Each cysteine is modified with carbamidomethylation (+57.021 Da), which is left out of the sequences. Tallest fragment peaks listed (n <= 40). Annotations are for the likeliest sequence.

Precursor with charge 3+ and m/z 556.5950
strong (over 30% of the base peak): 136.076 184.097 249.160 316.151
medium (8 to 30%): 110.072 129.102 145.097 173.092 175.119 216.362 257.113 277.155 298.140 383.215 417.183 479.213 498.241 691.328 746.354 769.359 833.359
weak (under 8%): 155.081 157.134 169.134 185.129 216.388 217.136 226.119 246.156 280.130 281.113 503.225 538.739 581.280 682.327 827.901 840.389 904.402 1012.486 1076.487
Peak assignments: 175.119 [y(1)], 246.156 [y(2)], 383.215 [y(3)], 498.241 [y(4)], 833.359 [y(7)], 417.183 [y(7) 2+], 904.402 [y(8)], 503.225 [y(9) 2+], 1076.487 [y(10)], 538.739 [y(10) 2+], 316.151 [b(2)], 479.213 [b(3)], 581.280 [y(5)-CH4SO], 682.327 [y(6)-CH4SO], 769.359 [y(7)-CH4SO], 1012.486 [y(10)-CH4SO], 298.140 [b(2)-H2O], 110.072 [immonium H], 136.076 [immonium Y]
ID: SK[Succinyl]YLATASTM[Oxidation]DHAR
Confidence: almost certain
PTMs: succinylation on K2 and oxidation on M10
Elemental formula: C69H110N20O26S
Monoisotopic mass: 1666.7621 Da
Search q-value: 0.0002
Source protein: Myelin basic protein (Mbp, P04370)
Position in protein: 144-157
Protein's organism: Mus musculus
Precursor neutral mass: 1666.763 Da
Stretches of unproven order: S1-K2, S8-M10

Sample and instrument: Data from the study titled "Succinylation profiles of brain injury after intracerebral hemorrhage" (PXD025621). The sample was obtained from Mus musculus. Sample details: strain: C57BL/6; material: brain tissue; treatment: sham (saline injection); time: 3 days after surgery; extract: succinyllysine-enriched peptides. Protein digestion was performed with trypsin. For these measurements the instrument was Q Exactive HF and fragmentation was done by HCD.